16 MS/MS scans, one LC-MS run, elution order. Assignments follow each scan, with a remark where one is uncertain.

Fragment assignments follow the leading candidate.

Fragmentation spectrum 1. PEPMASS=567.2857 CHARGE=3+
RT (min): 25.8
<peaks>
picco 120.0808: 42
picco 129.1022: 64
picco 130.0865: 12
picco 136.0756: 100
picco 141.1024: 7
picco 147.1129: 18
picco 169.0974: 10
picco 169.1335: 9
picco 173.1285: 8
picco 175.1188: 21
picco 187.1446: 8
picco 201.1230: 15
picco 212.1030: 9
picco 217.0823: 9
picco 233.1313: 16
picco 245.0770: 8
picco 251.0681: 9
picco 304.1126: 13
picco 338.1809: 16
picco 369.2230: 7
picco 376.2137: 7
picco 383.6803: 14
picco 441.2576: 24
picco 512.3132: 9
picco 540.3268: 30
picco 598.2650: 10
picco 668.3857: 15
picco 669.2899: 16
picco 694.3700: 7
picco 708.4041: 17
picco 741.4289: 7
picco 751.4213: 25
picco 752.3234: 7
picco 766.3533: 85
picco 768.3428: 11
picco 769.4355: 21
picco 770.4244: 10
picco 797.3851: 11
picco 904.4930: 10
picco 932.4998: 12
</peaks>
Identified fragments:
immonium Y	136.08
internal PA-CO	141.10
internal PA	169.10
y1	175.12
y2	338.18
b7-H2O²⁺	376.21
y6²⁺	383.68
b4	441.26
b5	540.33
y4	598.27
b6	668.39
y5	669.29
b7-H2O	751.42
y6	766.35
b7	769.44
a8	904.49
b8	932.50
Possible peptides: {"RGNIVQTYPAMEYR at M+2": 0.99}
Matched intensity: 56%

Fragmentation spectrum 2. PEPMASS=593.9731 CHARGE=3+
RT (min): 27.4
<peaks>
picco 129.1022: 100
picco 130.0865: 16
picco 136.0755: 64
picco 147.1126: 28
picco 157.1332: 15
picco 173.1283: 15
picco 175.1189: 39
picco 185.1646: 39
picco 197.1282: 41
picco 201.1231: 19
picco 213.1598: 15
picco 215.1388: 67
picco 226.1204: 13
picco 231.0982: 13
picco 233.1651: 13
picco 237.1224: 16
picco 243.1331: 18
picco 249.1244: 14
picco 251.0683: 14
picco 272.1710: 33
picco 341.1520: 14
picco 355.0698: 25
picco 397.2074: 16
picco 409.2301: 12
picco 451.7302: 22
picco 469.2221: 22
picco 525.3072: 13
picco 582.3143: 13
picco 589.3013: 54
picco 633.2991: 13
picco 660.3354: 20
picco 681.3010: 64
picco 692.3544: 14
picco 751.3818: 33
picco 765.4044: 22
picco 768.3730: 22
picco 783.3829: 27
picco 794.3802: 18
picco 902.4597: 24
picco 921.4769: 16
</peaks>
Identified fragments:
immonium Y	136.08
y1	175.12
a2	185.16
b2	213.16
y5²⁺	341.15
y3	469.22
y5	681.30
y13-CH4SO²⁺	751.38
y13²⁺	783.38
y6	794.38
Possible peptides: {"VLARPQATM[+15.9949]LPDMYR at M+2": 0.65, "anything else": 0.35}

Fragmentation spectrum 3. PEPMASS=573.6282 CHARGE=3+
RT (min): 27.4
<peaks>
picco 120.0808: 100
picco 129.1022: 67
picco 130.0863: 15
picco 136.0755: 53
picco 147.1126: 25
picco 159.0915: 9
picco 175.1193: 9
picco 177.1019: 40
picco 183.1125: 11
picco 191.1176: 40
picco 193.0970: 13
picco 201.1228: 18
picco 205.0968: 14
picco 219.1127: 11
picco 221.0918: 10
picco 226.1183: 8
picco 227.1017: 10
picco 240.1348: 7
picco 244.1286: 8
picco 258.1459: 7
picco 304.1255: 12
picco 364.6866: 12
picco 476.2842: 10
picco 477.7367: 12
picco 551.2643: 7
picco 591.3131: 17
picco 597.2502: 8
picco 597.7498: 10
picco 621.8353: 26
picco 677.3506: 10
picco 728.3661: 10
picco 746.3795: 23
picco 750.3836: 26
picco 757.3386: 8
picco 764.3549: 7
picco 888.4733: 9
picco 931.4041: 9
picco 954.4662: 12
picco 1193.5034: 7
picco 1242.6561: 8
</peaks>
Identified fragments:
immonium F	120.08
y1-H2O	129.10
y1-NH3	130.09
y1	147.11
a2	191.12
b2	219.11
y2-H2O	258.15
y10²⁺	621.84
y11-H2O²⁺	677.35
y13²⁺	750.38
y7	888.47
y10	1242.66
Possible peptides: {"AFGAEPEKIQEEIEK at M+1": 0.85, "anything else": 0.15}
Matched intensity: 48%

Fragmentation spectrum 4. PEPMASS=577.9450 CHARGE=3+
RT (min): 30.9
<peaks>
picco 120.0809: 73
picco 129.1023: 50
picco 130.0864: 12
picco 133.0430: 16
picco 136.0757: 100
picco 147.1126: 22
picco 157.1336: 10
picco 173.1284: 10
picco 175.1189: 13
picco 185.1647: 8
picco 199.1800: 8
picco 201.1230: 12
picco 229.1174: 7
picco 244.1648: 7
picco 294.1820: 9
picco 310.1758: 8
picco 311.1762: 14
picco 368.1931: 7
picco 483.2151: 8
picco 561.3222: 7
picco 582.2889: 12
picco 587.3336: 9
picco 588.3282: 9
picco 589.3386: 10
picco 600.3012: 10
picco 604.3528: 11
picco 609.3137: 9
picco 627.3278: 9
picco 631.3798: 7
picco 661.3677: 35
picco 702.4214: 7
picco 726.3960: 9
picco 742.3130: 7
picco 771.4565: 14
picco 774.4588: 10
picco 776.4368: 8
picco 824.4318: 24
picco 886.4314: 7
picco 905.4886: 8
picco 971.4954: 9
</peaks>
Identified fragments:
immonium F	120.08
y1-H2O	129.10
y1-NH3	130.09
immonium C(cam)	133.04
immonium Y	136.08
y1	147.11
internal EV-CO	201.12
internal EV	229.12
y2	294.18
internal GPNV	368.19
b5-H2O	483.22
b6-H2O	582.29
b6	600.30
y5	604.35
y6	661.37
b7-H2O	742.31
y7	824.43
y8	971.50
Possible peptides: {"EGKGEVC[+57.0215]FYGPNVFK at M+1": 0.99}
Matched intensity: 68%

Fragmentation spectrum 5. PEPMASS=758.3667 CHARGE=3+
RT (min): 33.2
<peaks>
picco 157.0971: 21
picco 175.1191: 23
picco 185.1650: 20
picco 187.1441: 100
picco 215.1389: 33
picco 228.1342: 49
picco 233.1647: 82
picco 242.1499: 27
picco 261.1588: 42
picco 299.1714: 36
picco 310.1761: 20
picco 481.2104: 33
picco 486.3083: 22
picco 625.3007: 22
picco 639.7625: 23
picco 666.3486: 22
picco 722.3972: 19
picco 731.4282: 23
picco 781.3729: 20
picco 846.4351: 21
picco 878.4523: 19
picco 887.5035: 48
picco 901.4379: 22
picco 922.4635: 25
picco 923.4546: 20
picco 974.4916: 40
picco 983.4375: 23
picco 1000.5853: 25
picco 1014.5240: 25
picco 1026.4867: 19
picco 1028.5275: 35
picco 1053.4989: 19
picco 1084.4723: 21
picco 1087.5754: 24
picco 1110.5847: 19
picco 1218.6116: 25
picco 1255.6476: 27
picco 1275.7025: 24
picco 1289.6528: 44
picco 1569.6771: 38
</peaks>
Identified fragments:
internal GVA	228.13
a2	233.16
b2	261.16
y2	310.18
y6	666.35
y7	781.37
y9	983.44
y10	1084.47
y14	1569.68
Possible peptides: {"IFEALKPDLC[+57.0215]TSDDGVAEYK at M+2": 0.90}
Matched intensity: 26%

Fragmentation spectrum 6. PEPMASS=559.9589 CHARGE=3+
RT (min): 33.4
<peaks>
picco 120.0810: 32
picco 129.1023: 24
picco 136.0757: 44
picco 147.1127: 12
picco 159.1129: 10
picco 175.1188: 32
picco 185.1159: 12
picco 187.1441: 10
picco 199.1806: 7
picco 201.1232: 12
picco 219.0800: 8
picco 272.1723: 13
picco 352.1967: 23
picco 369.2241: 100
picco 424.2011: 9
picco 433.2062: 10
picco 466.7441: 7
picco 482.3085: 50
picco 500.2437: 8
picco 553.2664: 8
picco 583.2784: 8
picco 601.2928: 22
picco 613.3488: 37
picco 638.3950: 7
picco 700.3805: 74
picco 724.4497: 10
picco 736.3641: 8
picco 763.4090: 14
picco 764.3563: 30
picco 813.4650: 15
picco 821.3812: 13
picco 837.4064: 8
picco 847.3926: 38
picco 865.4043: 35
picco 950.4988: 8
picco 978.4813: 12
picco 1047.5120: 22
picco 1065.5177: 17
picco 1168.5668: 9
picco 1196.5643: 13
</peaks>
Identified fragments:
immonium F	120.08
y1-H2O	129.10
y1	147.11
y7	837.41
Possible peptides: {"KEAFVHKSVM[+15.9949]DELK at M+1": 0.50, "anything else": 0.50}

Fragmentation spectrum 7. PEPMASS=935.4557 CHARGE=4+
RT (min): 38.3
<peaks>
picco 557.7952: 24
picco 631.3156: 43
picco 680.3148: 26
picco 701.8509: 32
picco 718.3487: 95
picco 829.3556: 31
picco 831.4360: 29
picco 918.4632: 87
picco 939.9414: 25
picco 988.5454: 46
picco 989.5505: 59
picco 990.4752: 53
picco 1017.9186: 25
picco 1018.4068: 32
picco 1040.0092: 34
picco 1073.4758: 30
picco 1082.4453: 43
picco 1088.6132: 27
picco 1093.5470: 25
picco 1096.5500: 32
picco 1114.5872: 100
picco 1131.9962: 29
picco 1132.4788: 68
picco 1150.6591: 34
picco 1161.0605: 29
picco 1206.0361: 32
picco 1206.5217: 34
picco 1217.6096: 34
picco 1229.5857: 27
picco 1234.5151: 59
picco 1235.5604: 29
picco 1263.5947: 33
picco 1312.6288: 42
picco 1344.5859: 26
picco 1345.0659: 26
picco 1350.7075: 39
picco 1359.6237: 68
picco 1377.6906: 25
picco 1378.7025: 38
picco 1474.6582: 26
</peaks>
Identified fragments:
y11²⁺	557.80
y6	631.32
y7	718.35
y8	831.44
y9	918.46
y11	1114.59
y23²⁺	1229.59
b23²⁺	1312.63
Possible peptides: {"EVTITQDKFFADGVSQGSYHWQVPVSISSSANPR at M+1": 0.40, "EVTITQ[+0.9840]DKFFADGVSQGSYHWQVPVSISSSANPR": 0.10, "anything else": 0.50}

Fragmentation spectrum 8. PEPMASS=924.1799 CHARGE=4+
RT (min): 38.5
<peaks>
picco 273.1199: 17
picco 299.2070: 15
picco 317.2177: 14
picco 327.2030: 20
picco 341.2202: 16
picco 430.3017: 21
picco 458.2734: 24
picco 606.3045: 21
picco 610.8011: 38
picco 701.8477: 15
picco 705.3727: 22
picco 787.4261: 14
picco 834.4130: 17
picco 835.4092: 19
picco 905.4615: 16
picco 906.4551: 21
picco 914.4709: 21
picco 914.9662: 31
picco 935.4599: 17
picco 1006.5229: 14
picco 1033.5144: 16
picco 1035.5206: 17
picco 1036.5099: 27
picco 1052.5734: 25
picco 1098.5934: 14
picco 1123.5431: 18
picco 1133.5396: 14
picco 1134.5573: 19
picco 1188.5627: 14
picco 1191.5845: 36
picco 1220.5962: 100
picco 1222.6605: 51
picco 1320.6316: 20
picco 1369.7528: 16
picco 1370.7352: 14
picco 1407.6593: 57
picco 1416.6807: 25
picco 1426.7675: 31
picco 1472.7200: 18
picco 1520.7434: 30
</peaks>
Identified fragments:
y5	606.30
y11²⁺	610.80
y6	705.37
y7	834.41
y7 13C	835.41
y8	935.46
y9	1036.51
y10	1123.54
y11	1220.60
Possible peptides: {"ATDDSGEEPEIIC[+57.0215]SRPSGDLFPVPSTTEVVC[+57.0215]TAR at M+1": 0.60, "anything else": 0.40}

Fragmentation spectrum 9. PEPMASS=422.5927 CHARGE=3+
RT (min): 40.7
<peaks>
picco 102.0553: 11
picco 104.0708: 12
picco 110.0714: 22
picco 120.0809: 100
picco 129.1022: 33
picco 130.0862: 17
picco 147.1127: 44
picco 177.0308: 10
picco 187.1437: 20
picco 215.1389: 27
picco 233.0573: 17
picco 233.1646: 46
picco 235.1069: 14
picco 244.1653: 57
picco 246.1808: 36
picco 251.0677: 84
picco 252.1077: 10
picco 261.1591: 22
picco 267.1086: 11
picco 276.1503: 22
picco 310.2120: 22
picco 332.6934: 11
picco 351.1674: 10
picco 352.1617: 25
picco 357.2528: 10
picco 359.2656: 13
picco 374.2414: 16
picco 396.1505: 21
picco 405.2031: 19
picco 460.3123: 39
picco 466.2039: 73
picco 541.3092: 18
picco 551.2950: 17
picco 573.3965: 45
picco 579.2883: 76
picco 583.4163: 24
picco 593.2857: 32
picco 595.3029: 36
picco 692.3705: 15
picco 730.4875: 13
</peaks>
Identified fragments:
immonium H	110.07
y1-H2O	129.10
y1-NH3	130.09
y1	147.11
y2	246.18
b3	352.16
y3	359.27
y4	460.31
b4	466.20
a5	551.30
y5	573.40
b5	579.29
b6	692.37
Possible peptides: {"DVHNILLTIVK at M+1": 0.99}
Matched intensity: 40%

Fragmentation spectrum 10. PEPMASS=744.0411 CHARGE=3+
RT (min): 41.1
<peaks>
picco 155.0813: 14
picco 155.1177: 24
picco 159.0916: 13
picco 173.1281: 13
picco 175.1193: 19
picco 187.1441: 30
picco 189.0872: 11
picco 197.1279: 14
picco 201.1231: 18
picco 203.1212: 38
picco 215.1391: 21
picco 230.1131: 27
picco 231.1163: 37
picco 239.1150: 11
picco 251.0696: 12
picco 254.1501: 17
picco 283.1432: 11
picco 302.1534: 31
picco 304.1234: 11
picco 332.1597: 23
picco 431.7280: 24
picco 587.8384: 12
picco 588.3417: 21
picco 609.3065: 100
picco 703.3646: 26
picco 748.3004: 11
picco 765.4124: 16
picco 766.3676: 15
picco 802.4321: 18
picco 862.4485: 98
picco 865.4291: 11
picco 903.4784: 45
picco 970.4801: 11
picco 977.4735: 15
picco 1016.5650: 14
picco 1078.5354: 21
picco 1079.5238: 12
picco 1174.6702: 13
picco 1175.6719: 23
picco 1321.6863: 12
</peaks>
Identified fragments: no ion series assigned
Possible peptides: unidentified

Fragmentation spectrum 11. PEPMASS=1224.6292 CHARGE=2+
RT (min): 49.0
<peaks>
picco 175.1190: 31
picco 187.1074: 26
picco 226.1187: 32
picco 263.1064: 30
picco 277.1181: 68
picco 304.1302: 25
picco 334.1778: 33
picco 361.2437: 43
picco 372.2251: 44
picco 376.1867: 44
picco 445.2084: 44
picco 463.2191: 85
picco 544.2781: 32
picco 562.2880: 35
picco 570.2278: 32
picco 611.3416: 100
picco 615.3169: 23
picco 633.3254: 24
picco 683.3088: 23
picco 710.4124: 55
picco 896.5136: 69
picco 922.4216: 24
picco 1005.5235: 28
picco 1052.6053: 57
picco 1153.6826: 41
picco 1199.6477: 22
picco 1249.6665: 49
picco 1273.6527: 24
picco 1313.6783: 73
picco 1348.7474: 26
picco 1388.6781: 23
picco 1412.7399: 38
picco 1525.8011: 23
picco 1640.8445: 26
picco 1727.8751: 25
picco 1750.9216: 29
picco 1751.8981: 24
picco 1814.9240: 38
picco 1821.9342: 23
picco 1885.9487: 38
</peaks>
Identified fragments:
b2	187.11
internal FE	277.12
internal M[+15.9949]GV	304.13
b3	334.18
y3	361.24
internal VFE	376.19
b4-H2O	445.21
b4	463.22
b5-H2O	544.28
b5	562.29
y5	611.34
b6-H2O	615.32
b6	633.33
y6	710.41
y8	896.51
b9	922.42
y10	1052.61
y11	1199.65
y12	1313.68
y13-CH4SO	1348.75
b14-CH4SO	1388.68
y13	1412.74
y14	1525.80
y15	1640.84
y16	1727.88
y17-CH4SO	1750.92
y17	1814.92
y18	1885.95
Possible peptides: {"SVFEVASSDLVNM[+15.9949]GVSVVSYTIK at M+1": 0.99}
Matched intensity: 75%

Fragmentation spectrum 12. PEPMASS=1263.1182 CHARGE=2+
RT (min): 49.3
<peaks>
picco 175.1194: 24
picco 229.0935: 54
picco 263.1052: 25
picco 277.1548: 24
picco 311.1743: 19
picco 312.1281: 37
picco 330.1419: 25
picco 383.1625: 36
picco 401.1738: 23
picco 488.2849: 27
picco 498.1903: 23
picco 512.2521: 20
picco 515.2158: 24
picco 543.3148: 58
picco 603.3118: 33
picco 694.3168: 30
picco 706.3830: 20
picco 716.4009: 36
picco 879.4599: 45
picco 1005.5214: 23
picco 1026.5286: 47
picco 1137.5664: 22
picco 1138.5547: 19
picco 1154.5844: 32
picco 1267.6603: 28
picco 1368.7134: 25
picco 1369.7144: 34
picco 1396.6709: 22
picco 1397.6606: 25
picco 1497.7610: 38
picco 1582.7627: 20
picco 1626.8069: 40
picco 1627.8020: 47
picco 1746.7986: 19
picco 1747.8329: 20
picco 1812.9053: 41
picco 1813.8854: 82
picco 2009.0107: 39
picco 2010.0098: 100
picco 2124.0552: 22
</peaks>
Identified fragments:
b2	229.09
internal YL	277.15
internal NPV	311.17
b3-H2O	312.13
b3	330.14
y4	488.28
b5-NH3	498.19
internal PVWE	512.25
y5	603.31
b7-NH3	694.32
y6	716.40
y7	879.46
y8	1026.53
y9-NH3	1137.57
y9	1154.58
y10	1267.66
y11	1368.71
y11 13C	1369.71
y12	1497.76
y13	1626.81
y13 13C	1627.80
y16	2009.01
y16 13C	2010.01
Possible peptides: {"NNTANPVWEETLQFYLDQNVK at M+2": 0.99}
Matched intensity: 62%

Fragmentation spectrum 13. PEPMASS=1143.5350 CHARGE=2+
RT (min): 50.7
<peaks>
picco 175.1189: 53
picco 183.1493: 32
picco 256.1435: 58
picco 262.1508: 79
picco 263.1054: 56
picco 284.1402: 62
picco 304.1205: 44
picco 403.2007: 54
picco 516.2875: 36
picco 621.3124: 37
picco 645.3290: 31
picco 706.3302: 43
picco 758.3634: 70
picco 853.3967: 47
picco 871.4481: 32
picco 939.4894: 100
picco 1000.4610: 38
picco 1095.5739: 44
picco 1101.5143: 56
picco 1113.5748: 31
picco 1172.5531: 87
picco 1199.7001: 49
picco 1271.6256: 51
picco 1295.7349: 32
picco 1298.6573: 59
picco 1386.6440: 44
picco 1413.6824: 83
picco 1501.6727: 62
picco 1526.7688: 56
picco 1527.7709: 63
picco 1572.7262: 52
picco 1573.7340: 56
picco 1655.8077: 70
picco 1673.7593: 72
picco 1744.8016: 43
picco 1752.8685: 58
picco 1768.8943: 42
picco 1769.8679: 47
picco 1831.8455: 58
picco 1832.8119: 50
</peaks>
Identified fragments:
y1	175.12
y6	706.33
y7	853.40
y8	1000.46
y9	1101.51
y10	1172.55
y11	1271.63
y12	1386.64
y13	1501.67
y14	1572.73
y14 13C	1573.73
y15	1673.76
y16	1744.80
y17	1831.85
Possible peptides: {"GLPWSATADDVATFFSGC[+57.0215]NIR at M+1": 0.99}
Matched intensity: 36%

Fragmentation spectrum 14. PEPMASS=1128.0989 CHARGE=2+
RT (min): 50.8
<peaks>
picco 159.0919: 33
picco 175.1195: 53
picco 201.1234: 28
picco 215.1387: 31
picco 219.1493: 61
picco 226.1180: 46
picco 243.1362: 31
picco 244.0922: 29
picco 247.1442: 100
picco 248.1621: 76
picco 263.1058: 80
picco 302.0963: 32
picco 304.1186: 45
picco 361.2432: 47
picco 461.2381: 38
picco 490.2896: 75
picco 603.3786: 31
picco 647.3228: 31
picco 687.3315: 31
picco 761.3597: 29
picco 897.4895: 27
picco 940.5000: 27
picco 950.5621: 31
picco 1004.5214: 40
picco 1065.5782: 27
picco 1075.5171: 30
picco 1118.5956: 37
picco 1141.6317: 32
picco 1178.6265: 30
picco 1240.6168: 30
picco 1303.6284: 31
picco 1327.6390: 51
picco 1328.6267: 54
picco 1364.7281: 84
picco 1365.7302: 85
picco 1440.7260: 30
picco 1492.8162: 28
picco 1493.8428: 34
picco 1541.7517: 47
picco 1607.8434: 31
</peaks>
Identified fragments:
y1	175.12
y7	940.50
precursor-NH3²⁺	1118.60
y10	1240.62
y11	1327.64
y12	1440.73
y13	1541.75
Possible peptides: {"LLGLDTVTISNADDVQYLFR at M+2": 0.90}
Matched intensity: 16%

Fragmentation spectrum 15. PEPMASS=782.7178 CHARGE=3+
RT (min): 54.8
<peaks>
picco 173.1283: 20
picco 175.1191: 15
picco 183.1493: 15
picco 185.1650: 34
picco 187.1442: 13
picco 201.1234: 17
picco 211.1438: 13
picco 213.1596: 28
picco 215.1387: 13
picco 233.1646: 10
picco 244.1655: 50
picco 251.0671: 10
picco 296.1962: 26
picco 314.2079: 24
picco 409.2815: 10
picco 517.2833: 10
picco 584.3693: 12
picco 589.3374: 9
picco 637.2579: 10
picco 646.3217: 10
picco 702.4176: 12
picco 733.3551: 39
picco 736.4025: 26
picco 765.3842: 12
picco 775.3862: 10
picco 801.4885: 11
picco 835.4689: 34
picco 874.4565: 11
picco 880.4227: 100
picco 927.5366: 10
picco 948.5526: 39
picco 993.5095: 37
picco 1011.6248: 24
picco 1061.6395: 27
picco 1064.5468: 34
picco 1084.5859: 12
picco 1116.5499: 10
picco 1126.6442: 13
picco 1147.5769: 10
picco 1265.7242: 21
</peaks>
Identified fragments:
internal LP-CO	183.15
a2	185.17
internal LT-CO	187.14
internal LP	211.14
b2	213.16
internal LT	215.14
y2	244.17
b3-H2O	296.20
b3	314.21
b4-H2O	409.28
y4	517.28
y5	646.32
y6	733.36
y7	880.42
y8	993.51
y9	1064.55
b11-H2O	1116.55
y10-CH4SO	1147.58
Possible peptides: {"VLTITAAYDDAM[+15.9949]AIFSEC[+57.0215]LPK at M+1": 0.90}
Matched intensity: 57%

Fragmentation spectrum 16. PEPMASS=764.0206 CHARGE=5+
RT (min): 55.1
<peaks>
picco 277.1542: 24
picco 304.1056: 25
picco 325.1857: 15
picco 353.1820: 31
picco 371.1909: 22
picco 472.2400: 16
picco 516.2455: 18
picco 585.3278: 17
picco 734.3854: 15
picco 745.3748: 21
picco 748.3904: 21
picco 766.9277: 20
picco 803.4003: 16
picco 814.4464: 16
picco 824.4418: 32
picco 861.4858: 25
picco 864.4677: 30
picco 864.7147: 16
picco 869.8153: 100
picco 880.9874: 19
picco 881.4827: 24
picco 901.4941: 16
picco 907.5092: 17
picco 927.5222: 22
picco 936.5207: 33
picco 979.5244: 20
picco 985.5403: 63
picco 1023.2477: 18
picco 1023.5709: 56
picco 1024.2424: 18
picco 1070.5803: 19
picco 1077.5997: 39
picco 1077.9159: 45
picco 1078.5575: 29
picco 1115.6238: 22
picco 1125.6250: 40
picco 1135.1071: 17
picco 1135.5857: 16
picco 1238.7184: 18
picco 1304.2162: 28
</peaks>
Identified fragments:
internal IY	277.15
b4	472.24
b5	585.33
internal PIKEHE	734.39
b6	748.39
y13²⁺	766.93
y14²⁺	824.44
b7	861.49
y22³⁺	869.82
y15²⁺	880.99
y15²⁺ 13C	881.48
y23³⁺	907.51
y24³⁺	936.52
y25³⁺	985.54
y26³⁺	1023.25
y18²⁺	1070.58
y27³⁺	1077.60
b9-NH3	1078.56
y10	1125.63
y19²⁺	1135.11
y11	1238.72
y22²⁺	1304.22
Possible peptides: {"TLEQIYLFSLPIKEHEIIDFFLGSHLKDEVLK at M+1": 0.90}
Matched intensity: 60%

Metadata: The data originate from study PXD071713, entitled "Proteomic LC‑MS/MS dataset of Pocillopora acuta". Sample: Pocillopora acuta. Pools of 10 larvae extracted with TFA and neutralised with Tris, reduced (TCEP), alkylated (chloroacetamide), trypsin-digested and C18-desalted. NanoLC on CSH C18 with a 45 min gradient, Q Exactive HF, positive ESI, Top20 DDA. The sample: material: whole larvae (pool of 10); time: stage 4 settler. The proteins were cleaved with trypsin. Fragmentation: HCD; instrument: Q Exactive HF.